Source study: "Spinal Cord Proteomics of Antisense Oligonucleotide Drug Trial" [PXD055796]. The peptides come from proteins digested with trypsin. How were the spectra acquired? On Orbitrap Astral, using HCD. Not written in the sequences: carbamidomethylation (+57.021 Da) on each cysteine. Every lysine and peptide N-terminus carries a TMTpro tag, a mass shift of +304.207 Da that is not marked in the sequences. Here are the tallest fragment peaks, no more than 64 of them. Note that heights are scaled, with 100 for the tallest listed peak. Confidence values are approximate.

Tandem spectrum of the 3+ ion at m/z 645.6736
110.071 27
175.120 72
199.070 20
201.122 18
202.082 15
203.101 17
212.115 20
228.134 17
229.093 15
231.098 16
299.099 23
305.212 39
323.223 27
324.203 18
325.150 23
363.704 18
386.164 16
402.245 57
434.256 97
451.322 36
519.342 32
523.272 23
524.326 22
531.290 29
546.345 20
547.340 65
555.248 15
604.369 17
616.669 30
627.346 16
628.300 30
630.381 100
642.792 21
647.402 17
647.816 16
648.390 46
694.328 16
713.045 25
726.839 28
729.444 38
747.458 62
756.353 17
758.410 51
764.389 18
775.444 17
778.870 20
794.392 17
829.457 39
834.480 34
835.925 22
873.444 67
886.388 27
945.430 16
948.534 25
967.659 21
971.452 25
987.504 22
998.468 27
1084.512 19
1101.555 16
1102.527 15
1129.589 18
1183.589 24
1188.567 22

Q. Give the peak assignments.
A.
175.120 y1
201.122 int. TV
202.082 int. SN
228.134 int. IN
229.093 int. NN
305.212 intact tag
402.245 y4
434.256 b1
519.342 a2
531.290 y5
547.340 b2
628.300 y6-NH3
630.381 b3-H2O
648.390 b3
729.444 b4-H2O
747.458 b4
758.410 y7
834.480 b5
873.444 y8
948.534 b6
987.504 y9
1084.512 y10-NH3
1188.567 y11

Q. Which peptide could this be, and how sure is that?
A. ELTVSNNDINEAGVR
Confidence in the match: 0.99

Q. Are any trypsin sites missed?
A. Zero.

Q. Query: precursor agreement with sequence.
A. A theoretical m/z of 645.6749 puts the error at -2.1 ppm.

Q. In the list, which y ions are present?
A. y1, y4, y5, y7, y8, y9 and y11.

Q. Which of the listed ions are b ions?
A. b1, b2, b3, b4, b5 and b6.